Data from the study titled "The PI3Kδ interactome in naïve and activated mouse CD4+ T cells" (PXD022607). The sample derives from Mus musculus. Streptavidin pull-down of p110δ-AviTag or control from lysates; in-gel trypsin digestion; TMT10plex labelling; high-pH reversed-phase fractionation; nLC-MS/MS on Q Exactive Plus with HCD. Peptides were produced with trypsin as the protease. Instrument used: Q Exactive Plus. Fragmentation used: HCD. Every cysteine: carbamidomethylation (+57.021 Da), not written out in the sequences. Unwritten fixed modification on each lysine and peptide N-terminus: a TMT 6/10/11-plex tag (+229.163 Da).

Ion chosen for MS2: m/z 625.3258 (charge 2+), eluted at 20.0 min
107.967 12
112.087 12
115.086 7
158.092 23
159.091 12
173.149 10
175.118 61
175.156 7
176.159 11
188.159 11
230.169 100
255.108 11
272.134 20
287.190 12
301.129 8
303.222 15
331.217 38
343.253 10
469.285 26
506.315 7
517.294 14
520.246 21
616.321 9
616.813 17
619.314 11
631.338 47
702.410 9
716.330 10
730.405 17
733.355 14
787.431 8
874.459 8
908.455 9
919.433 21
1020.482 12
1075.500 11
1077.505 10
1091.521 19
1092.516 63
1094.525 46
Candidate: TWNVGSSNR
Match confidence: 99%
Modified residues: only the fixed ones
Theoretical neutral mass: 1248.6414 Da
Explained intensity: 63%
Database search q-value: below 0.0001
Organism: Mus musculus
Measured neutral mass: 1248.637 Da
Assigned peaks:
ion	m/z
imm. R-NH3	112.087
y1-NH3	158.092
imm. W	159.091
y1	175.118
whole tag	230.169
y2-NH3	272.134
int WN	301.129
a1	303.222
b1	331.217
b2	517.294
y5	520.246
precursor-H2O(2+)	616.321
precursor-NH3(2+)	616.813
y6	619.314
b3	631.338
a4	702.410
y7-NH3	716.330
b4	730.405
y7	733.355
b5	787.431
b6	874.459
y8	919.433